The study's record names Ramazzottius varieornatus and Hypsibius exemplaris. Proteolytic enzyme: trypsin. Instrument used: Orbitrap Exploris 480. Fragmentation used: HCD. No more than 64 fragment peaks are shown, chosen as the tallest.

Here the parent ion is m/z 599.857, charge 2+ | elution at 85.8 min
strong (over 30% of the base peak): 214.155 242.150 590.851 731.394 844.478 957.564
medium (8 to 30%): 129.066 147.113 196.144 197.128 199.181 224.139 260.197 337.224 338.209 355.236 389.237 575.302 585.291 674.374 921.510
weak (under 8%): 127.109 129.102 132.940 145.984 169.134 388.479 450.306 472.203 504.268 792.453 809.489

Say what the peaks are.
147.113 y1+ +K, 260.197 y2+ +L, 389.237 y3+ +E, 504.268 y4+ +D, 575.302 y5+ +A, 674.374 y6+ +V, 731.394 y7+ +G, 844.478 y8+ +I, 957.564 y9+ +L, 242.150 b2+ +QI, 355.236 b3+ +L, 129.102 y1-H2O+, 224.139 b2-H2O+, 337.224 b3-H2O+, 338.209 b3-NH3+, 450.306 b4-H2O+, 921.510 b9-H2O+, 214.155 a2+, 590.851 precursor-H2O++

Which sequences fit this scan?
QILIGVADELK
Confidence: 99%

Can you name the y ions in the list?
y1, y2, y3, y4, y5, y6, y7, y8 and y9.

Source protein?
S-methyl-5'-thioadenosine phosphorylase (BV898_13417, A0A1W0WAQ8, Hypsibius exemplaris), residues 144 to 154.

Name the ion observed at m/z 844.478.
The ion observed at m/z 844.478 is y8+. It represents the last 8 residues (IGVADELK), charge 1+.